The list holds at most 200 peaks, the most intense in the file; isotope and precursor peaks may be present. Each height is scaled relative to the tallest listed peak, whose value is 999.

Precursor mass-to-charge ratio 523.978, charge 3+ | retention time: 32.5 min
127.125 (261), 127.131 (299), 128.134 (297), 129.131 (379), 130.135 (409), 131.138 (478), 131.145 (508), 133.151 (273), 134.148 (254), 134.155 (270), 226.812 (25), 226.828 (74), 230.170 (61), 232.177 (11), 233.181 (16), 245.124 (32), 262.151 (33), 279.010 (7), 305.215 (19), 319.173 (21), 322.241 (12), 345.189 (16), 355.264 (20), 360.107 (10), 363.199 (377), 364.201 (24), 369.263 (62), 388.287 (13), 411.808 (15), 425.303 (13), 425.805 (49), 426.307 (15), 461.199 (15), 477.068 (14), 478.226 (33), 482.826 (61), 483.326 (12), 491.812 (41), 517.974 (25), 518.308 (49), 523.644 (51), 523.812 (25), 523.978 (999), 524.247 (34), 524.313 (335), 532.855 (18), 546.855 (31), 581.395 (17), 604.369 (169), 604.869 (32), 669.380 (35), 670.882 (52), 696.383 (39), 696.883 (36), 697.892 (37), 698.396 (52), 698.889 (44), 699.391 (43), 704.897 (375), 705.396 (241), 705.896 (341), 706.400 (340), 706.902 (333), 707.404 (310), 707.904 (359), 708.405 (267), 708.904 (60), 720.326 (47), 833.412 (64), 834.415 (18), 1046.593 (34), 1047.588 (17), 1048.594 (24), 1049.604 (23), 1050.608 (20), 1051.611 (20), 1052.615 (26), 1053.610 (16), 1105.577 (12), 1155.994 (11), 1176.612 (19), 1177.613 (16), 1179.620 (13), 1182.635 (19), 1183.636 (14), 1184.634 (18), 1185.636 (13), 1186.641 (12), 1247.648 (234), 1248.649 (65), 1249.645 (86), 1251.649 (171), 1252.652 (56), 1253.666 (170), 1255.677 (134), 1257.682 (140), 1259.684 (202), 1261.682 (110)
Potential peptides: {"[+304.2071]-K[+304.2071]INQDTSR": "firm"}
PTMs: a TMTpro tag on the N-terminus and a TMTpro tag on K1 | Calculated monoisotopic mass: 1568.9131 Da | Backbone bonds with an ion: 6 of 7 | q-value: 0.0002 | From protein: Nicotinate-nucleotide adenylyltransferase (Bd2547, Q6MK64) | Protein positions: 14-21 | Organism: Bdellovibrio bacteriovorus | Precursor neutral mass: 1568.912 Da | Residues whose order the peaks leave open: S7-R8
Peak annotations: 127.125 (reporter); 127.131 (reporter); 128.134 (reporter); 129.131 (reporter); 130.135 (reporter); 131.138 (reporter); 131.145 (reporter); 133.151 (reporter); 134.148 (reporter); 134.155 (reporter); 245.124 (y2-NH3); 262.151 (y2); 305.215 (whole tag); 345.189 (y3-H2O); 363.199 (y3); 364.201 (y3 isotope); 369.263 (b1^2+); 425.805 (b2^2+); 426.307 (b2^2+ isotope); 461.199 (y4-NH3); 478.226 (y4); 482.826 (b3^2+); 483.326 (b3^2+ isotope); 517.974 (parent-H2O^3+); 518.308 (parent-NH3^3+); 523.978 (parent^3+); 524.313 (parent^3+ isotope); 546.855 (b4^2+); 604.369 (b5^2+); 604.869 (b5^2+ isotope); 720.326 (y6); 833.412 (y7); 834.415 (y7 isotope)

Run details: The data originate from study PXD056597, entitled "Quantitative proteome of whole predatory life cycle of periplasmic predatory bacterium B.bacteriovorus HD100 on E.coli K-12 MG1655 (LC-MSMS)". Sample: Bdellovibrio bacteriovorus HD100. Sample details: strain: HD100 and K-12 MG1655; material: cell pellet; genotype: wild type; medium: Ca/HEPES buffer. Enzymatic digestion was performed using trypsin. The instrument in this experiment was Orbitrap Fusion Lumos.